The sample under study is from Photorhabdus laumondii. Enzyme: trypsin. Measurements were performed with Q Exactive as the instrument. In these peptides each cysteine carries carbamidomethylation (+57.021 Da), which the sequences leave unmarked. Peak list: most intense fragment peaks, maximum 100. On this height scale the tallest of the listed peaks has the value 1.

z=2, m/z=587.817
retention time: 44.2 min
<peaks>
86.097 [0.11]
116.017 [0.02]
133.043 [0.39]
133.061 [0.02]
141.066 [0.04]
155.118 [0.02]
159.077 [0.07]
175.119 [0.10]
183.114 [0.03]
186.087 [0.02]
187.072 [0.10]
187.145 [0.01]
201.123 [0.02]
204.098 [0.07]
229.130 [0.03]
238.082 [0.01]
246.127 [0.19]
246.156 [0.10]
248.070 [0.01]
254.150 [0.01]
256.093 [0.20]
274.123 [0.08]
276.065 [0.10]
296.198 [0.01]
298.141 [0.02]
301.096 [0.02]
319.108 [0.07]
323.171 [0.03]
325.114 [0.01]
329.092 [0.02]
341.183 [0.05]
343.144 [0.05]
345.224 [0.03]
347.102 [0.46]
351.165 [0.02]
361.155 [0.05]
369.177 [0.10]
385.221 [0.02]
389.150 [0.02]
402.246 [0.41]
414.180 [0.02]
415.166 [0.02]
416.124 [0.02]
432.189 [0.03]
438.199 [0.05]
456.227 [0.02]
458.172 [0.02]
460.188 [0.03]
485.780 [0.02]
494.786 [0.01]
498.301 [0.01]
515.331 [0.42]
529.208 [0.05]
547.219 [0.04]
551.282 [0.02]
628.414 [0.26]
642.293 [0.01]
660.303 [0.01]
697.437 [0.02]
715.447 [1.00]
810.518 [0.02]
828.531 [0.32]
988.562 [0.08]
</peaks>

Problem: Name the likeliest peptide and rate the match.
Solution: ADCLSIIGVAR
Probability correct: 99%
Not ruled out: n/a

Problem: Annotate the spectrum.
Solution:
y1: 175.12
y2: 246.16
y3: 345.22
y4: 402.25
y5: 515.33
y6: 628.41
y7: 715.45
y8: 828.53
y9: 988.56
y9 2+: 494.79
b2: 187.07
b3: 347.10
b4: 460.19
b5: 547.22
b6: 660.30
y2-NH3: 229.13
y4-NH3: 385.22
y5-NH3: 498.30
y7-H2O: 697.44
y8-H2O: 810.52
y9-H2O 2+: 485.78
b3-H2O: 329.09
b5-H2O: 529.21
b6-H2O: 642.29
a2: 159.08
a3: 319.11
a4: 432.19
internal LS-H2O: 183.11
internal LS: 201.12
internal CL-CO: 246.13
internal DC-CO: 248.07
internal CL: 274.12
internal DC: 276.07
internal CLS-H2O: 343.14
internal CLS: 361.16
internal DCL: 389.15
immonium L/I: 86.10
immonium C(cam): 133.04

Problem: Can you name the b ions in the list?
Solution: b2, b3, b4, b5 and b6.

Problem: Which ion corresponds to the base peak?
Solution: m/z 715.447 is due to y7, that is, the last 7 residues (SIIGVAR), charge 1+.

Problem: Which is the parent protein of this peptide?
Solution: Phenylalanine--tRNA ligase beta subunit (pheT, Q7N3Q1), residues 167 to 177.